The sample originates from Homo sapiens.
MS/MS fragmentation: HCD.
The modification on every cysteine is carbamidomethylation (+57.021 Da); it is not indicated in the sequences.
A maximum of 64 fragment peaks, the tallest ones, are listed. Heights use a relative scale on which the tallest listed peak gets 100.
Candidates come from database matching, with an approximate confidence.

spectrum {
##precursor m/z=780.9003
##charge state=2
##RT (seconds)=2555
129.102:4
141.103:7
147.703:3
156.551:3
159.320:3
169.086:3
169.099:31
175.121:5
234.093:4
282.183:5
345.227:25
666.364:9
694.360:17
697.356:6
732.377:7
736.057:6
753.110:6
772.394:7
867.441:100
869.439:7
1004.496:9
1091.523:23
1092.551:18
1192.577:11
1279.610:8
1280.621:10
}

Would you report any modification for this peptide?
No.

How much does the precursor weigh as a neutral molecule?
1559.786 Da [(m/z − 1.00728) × 2].

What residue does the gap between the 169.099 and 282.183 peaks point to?
Gap: 113.084 | Match: leucine or isoleucine (L/I) | Residue mass: 113.084

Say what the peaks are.
y1 +R = 175.121 | y3 +VA = 345.227 | y7 = 867.441 | y8 +H = 1004.496 | y9 +S = 1091.523 | y10 +T = 1192.577 | y11 +S = 1279.610 | y13^2 +AL = 732.377 | b2 +PA = 169.099 | b3 +L = 282.183 | b7 = 694.360 | a2 = 141.103 | a7 = 666.364 | parent-NH3^2 = 772.394 | y11 isotope = 1280.621

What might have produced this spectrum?
PALSTSHPFYDVAR
Certainty: confident
Could also be: none found

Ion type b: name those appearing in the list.
b2, b3 and b7.

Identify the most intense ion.
The ion at m/z 867.441 is y7, corresponding to the last 7 residues (PFYDVAR), charge 1+.

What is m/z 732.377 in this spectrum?
m/z 732.377, ion y13^2, the last 13 residues (ALSTSHPFYDVAR), charge 2+.